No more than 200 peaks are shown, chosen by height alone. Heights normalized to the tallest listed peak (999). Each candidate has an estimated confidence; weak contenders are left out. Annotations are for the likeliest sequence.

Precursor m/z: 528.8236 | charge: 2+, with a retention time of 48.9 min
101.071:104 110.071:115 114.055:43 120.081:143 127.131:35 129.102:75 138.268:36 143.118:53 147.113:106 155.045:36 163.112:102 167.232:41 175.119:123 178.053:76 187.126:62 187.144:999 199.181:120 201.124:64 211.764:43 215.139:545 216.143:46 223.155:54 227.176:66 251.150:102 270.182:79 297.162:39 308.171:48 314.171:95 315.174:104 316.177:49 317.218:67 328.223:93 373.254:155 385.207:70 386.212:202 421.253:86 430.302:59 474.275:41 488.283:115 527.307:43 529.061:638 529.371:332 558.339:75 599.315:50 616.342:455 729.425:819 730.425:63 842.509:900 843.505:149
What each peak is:
mz,ion
175.119,y1 +R
373.254,y3 +VV
488.283,y4 +D
616.342,y5 +Q
729.425,y6 +L
842.509,y7 +I
215.139,b2 +TL
328.223,b3 +I
599.315,y5-NH3
187.144,a2
199.181,int(LI-CO)
227.176,int(LI)
314.171,int(DVV)
101.071,imm. Q
216.143,b2 M+1
730.425,y6 M+1
843.505,y7 M+1
Proposed peptide: TLILQDVVR, probability 99%
Mods: none
Chemical formula: C47H85N13O14
Calculated mass: 1055.6339 Da
Share of listed intensity explained: 61%
Cleavages seen: 6 of 8
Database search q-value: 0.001
Residues the ladder does not order: T1-L2

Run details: The sample was digested using trypsin. Acquisition: HCD on Q Exactive.